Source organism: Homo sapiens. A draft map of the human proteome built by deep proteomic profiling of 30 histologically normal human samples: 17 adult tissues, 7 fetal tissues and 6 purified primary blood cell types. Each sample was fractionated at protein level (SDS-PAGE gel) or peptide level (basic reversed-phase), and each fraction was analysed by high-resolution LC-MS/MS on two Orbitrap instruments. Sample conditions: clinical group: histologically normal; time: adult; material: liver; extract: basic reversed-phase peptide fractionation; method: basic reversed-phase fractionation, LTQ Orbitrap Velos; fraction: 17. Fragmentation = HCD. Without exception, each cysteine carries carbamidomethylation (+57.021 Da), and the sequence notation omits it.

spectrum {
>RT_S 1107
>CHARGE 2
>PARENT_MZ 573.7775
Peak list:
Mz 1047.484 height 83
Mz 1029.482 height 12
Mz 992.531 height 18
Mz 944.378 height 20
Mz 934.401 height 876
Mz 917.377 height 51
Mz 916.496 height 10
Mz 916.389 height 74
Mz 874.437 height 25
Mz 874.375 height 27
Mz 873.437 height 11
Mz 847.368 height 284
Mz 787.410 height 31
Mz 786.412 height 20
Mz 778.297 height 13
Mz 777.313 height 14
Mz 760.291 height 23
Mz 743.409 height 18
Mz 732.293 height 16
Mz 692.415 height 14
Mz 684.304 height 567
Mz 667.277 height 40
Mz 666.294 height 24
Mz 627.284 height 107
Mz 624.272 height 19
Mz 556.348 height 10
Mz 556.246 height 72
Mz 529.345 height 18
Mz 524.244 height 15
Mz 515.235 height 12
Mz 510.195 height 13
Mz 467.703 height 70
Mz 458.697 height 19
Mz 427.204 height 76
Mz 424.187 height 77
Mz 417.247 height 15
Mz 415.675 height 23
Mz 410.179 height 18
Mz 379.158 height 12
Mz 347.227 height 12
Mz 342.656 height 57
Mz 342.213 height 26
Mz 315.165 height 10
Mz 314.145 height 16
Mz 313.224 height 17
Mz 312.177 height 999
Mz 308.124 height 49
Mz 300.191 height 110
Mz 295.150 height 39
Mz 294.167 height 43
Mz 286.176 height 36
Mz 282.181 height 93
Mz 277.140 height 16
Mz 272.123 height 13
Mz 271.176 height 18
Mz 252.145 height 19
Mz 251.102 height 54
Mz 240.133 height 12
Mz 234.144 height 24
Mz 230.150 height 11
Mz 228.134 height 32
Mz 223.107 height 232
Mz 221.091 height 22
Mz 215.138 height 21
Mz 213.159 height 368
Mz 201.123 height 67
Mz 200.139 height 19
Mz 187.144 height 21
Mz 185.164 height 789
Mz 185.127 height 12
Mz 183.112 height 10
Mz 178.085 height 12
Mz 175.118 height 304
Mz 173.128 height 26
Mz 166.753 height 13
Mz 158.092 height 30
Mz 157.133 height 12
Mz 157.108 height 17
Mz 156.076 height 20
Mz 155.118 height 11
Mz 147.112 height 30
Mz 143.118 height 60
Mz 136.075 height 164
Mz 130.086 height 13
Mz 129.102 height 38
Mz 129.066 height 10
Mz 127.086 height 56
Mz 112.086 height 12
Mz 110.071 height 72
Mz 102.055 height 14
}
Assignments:
y1	175.118
y2	312.177
y3	427.204
y4	556.246
y5	627.284
y5^2	314.145
y6	684.304
y6^2	342.656
y7	847.368
y7^2	424.187
y8	934.401
y8^2	467.703
y9	1047.484
y9^2	524.244
b2	213.159
b3	300.191
y1-18	157.108
y1-17	158.092
y2-18	294.167
y2-17	295.150
y3-17	410.179
y6-18	666.294
y6-17	667.277
y7-17^2	415.675
y8-18	916.389
y8-17	917.377
y8-18^2	458.697
y9-18	1029.482
y9-18^2	515.235
b3-18	282.181
a2	185.164
int(GA)	129.066
int(LS-28)	173.128
int(LS-18)	183.112
int(LS)	201.123
int(YG)	221.091
int(SY-28)	223.107
int(SY)	251.102
int(SYG)	308.124
int(SYGA)	379.158
Imm-E	102.055
Imm-H	110.071
Imm-R-17	112.086
Imm-Y	136.075
Sequence: VLSYGAEDHR
Certainty: near certain
Mods: none
Calculated mass: 1145.5465 Da
Precursor mass error: -5.3 ppm
Backbone bonds with an ion: 9 of 9
Protein match: NADPH:adrenodoxin oxidoreductase, mitochondrial (FDXR, P22570)
Position in protein: 130-139
Organism: Homo sapiens